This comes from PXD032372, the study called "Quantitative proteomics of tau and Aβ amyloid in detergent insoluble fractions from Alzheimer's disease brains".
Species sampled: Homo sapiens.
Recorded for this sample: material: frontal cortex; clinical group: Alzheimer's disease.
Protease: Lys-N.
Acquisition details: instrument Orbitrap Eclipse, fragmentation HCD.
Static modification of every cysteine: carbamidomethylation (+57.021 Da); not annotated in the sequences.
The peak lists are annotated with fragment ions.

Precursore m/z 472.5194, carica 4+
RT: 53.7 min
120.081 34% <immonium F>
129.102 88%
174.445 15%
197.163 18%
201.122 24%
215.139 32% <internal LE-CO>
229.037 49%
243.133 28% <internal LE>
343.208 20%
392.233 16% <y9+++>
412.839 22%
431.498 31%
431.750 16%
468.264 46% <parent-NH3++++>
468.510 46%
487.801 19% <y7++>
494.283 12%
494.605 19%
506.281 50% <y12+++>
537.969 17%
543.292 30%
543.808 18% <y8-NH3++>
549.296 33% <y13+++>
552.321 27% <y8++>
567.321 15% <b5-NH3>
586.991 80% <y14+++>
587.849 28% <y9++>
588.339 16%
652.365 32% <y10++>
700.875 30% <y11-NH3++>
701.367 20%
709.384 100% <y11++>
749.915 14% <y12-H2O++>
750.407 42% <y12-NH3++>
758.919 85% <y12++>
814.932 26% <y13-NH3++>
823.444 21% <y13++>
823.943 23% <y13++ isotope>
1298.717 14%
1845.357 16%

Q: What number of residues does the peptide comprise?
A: Number of residues: 15.

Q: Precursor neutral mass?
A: Take the m/z, subtract 1.00728, multiply what remains by 4, and you get 1886.048 Da.

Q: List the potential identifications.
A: {"KLEVNEAELLRRRNF": "99%"}

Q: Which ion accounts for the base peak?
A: m/z 709.384 is labelled y11++, which refers to the last 11 residues (NEAELLRRRNF), charge 2+.

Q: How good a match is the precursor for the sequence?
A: The calculated m/z equals 472.5194; accordingly, the error equals -0.1 ppm.